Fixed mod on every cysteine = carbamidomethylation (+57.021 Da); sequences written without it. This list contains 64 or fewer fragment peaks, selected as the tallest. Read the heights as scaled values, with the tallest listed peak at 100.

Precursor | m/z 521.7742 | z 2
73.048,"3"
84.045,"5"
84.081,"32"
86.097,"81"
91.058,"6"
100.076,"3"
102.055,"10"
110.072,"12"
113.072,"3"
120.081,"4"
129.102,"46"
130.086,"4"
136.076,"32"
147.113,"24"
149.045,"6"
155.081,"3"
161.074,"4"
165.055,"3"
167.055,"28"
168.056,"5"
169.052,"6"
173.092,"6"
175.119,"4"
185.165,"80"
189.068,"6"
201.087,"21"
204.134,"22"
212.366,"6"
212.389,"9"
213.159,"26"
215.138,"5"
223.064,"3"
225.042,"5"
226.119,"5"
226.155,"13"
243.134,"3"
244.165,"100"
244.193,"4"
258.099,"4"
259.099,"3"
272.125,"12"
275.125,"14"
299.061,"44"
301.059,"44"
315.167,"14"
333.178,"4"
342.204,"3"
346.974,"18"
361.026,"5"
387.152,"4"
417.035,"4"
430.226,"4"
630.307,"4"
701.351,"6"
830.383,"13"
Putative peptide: VIEAAEADPK - high, 99%
Elemental formula: C45H75N11O17
Calculated mass: 1041.5342 Da
Share of listed intensity explained: 60%
Cleavages seen: 6 of 9
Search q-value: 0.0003
Protein: Large ribosomal subunit protein bL19 (rplS, N0BC26)
Residues: 36-45
Observed mass: 1041.534 Da
Residues whose order the peaks leave open: V1-I2, A5-E6, A7-D8
Identified fragments:
84.045,immonium E-H2O
84.081,immonium K-NH3
86.097,immonium L/I
102.055,immonium E
129.102,y1-H2O+
130.086,y1-NH3+
147.113,y1+
173.092,EA-CO internal
185.165,a2+
201.087,EA internal
213.159,b2+
215.138,IE-CO internal
226.155,y2-H2O+
243.134,IE internal
244.165,y2+
272.125,EAA internal
342.204,b3+
387.152,AEAD internal
430.226,y4+
630.307,y6+
701.351,y7+
830.383,y8+

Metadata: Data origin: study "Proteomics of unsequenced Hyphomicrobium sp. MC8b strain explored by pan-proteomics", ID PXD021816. Derived from Hyphomicrobium sp. MC8b. Recorded for this sample: strain: MC8b; material: cells; medium: mineral minimal medium; time: exponential phase; genome: PRJEB40967. The peptides come from proteins digested with trypsin. Data acquired on Q Exactive HF.